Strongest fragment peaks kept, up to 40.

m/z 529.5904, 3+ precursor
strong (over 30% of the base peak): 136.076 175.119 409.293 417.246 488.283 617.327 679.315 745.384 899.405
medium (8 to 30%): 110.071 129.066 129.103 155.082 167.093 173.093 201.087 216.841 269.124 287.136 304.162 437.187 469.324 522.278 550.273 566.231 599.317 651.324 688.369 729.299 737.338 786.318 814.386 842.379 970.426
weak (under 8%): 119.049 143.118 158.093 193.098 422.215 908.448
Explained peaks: 175.119 = y1 +R; 304.162 = y2 +E; 417.246 = y3 +L; 488.283 = y4 +A; 617.327 = y5 +E; 688.369 = y6 +A; 745.384 = y7 +G; 908.448 = y8 +Y; 737.338 = y14 2+; 422.215 = b4; 550.273 = b6 +GA; 679.315 = b7 +E; 842.379 = b8 +Y; 899.405 = b9 +G; 158.093 = y1-NH3; 287.136 = y2-NH3; 599.317 = y5-H2O; 143.118 = a2; 522.278 = a6; 651.324 = a7; 814.386 = a8; 129.066 = internal GA; 173.093 = internal AE-CO; 201.087 = internal AE; 110.071 = imm(H); 136.076 = imm(Y)
Putative peptide: IGGH(+57.02)GAEYGAEALER
ID confidence: 35%
Other candidates: (+57.02)-IGGHGAEYGAEALER, 35%; something else, 30%
Same sequence; the site is what is uncertain.

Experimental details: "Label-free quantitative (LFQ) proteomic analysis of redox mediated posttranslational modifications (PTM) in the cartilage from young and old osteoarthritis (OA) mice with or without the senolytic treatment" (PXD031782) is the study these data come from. Source species: Mus musculus. The sample: strain: C57BL/6; material: knee joint cartilage; health: osteoarthritis (anterior cruciate ligament transection). Enzymatic digestion was performed using trypsin. Instrument used: Q Exactive HF.